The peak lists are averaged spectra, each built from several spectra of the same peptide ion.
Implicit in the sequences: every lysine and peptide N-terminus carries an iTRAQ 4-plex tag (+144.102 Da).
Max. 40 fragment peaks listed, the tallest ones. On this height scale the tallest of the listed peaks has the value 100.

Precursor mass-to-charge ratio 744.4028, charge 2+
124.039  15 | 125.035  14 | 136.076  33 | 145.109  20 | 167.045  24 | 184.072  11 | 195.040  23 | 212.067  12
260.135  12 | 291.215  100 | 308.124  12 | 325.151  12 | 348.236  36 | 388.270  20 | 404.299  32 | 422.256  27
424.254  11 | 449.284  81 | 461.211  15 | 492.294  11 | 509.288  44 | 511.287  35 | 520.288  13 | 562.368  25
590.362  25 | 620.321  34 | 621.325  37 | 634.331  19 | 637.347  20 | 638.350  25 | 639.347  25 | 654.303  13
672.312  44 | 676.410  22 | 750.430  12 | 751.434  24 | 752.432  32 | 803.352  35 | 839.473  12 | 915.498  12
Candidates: {"DLFNTYGEIK": "99%"}
Modifications: only the fixed ones
Monoisotopic mass: 1486.7911 Da
Intensity explained: 26%
Bond coverage: 6 of 9
Order not shown by the fragments: L2-F3, T5-Y6, G7-E8
Labelled peaks: immonium Y = 136.076 | tag ion = 145.109 | b1 = 260.135 | y1 = 291.215 | y2 = 404.299 | a3 = 492.294 | b3 = 520.288 | y4 = 590.362 | b4 = 634.331

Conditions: In terms of species, the sample is from Plasmodium falciparum. Precursor fragmentation: HCD.